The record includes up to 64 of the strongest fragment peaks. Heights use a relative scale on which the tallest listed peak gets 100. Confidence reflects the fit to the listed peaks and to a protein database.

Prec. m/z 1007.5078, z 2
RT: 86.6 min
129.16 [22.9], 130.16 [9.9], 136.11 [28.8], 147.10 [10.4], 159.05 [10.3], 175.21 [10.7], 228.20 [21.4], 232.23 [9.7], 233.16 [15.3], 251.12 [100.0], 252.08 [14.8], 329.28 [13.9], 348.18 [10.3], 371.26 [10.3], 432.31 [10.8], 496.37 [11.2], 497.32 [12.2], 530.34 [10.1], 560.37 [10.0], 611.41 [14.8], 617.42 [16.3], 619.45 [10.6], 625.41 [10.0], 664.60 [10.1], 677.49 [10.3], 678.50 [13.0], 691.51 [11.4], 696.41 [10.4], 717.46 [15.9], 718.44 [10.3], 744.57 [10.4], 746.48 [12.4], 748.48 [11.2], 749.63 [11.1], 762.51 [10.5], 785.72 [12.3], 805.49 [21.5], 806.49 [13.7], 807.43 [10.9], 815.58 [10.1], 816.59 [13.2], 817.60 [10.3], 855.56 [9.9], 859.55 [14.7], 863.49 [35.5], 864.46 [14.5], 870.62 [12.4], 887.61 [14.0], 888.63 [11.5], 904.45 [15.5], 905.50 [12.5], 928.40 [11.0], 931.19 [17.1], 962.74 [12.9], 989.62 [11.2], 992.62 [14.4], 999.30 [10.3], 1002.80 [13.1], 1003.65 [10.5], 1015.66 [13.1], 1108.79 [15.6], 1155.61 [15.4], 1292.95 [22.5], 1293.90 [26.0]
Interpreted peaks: 147.10 y(1) +K | 619.45 y(6) | 863.49 y(8) +PF | 432.31 y(8)(2+) | 992.62 y(9) +E | 1155.61 y(10) +Y | 371.26 b(3) +KIE | 617.42 b(5) +FV | 746.48 b(6) +E | 859.55 b(7) +I | 129.16 y(1)-H2O | 329.28 y(3)-NH3 | 136.11 immonium Y | 864.46 y(8) M+1
Ranked matches:
- KIEFVEIYEPFSEGQAK, probability 0.99
PTMs: none; Molecular formula: C94H140N20O29; Precursor mass error: -4.2 ppm; Backbone bonds with an ion: 8 of 16; Residues the ladder does not order: K1-E3, F4-V5, P10-F11, S12-A16

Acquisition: For digestion, trypsin was used. Instrument: Orbitrap Fusion; fragmentation: HCD. Low-resolution MS/MS; allow 0.5 m/z on fragment masses.